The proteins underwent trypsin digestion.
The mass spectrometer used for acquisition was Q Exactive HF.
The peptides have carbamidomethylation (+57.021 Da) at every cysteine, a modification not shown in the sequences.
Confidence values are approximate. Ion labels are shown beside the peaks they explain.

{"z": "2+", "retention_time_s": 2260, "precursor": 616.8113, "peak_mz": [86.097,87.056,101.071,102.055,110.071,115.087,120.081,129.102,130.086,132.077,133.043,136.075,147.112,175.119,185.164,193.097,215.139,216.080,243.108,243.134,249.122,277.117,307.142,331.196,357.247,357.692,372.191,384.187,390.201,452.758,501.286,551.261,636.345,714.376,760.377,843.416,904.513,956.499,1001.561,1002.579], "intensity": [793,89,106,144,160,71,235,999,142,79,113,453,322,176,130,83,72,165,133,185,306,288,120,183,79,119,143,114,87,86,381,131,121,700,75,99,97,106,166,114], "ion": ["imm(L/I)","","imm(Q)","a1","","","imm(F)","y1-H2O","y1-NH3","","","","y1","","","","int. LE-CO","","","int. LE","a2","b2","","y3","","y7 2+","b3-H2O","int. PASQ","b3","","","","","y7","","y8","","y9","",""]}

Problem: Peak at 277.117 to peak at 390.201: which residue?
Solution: The peaks are 113.084 apart, matching leucine or isoleucine (L/I) with residue mass 113.084.

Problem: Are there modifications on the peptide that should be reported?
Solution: Nope.

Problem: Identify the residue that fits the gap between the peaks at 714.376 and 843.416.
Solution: A gap of 129.040 fits glutamate (E), residue mass 129.043.

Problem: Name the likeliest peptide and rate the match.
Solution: {"EFLEPASQPSK": 0.99}

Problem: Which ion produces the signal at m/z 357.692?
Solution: m/z: 357.692 | Ion: y7 2+ | Description: the last 7 residues (PASQPSK), charge 2+

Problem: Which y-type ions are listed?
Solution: y1, y3, y7, y8 and y9.

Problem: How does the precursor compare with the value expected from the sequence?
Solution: Expected m/z 616.8115; deviation -0.3 ppm.

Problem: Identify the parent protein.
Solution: mRNA decay factor PAT1 domain-containing protein (A0A7M7PUP9), residues 654 to 664 (other genes whose proteins hold it: 1).